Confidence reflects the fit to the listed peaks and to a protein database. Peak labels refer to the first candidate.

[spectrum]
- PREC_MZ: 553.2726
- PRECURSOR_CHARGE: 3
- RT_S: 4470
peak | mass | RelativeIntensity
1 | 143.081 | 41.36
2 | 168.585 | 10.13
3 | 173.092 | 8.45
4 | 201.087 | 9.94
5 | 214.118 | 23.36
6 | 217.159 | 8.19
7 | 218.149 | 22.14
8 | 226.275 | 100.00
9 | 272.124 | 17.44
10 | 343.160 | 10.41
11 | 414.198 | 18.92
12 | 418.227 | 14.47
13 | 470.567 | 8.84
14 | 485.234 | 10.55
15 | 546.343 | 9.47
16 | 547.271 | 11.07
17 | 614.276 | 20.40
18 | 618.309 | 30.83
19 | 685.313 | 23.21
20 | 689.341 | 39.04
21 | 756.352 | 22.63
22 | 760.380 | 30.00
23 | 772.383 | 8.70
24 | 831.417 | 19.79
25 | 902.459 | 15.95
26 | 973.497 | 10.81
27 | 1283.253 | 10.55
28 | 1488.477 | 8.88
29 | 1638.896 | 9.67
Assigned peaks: 218.149 -> y2 +AK | 418.227 -> y4 +AE | 547.271 -> y5 +E | 618.309 -> y6 +A | 689.341 -> y7 +A | 760.380 -> y8 +A | 831.417 -> y9 +A | 902.459 -> y10 +A | 973.497 -> y11 +A | 143.081 -> b2 +AA | 214.118 -> b3 +A | 414.198 -> b5 +AE | 485.234 -> b6 +A | 614.276 -> b7 +E | 685.313 -> b8 +A | 756.352 -> b9 +A | 173.092 -> int. AE-28 | 201.087 -> int. AE | 272.124 -> int. AAE | 343.160 -> int. AAAE
Best candidate: AAAAEAEAAAAAAAEAEAK 0.99
Modified residues: none; Formula: C68H112N20O28; Matched intensity: 70%

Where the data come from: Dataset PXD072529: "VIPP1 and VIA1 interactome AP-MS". Species in the dataset: Synechocystis sp. PCC 6803 and Chlamydomonas reinhardtii. Experimental condition: extract: co-immunoprecipitation eluate, in-gel trypsin digest. The peptides come from proteins digested with trypsin. The fragmentation method was HCD.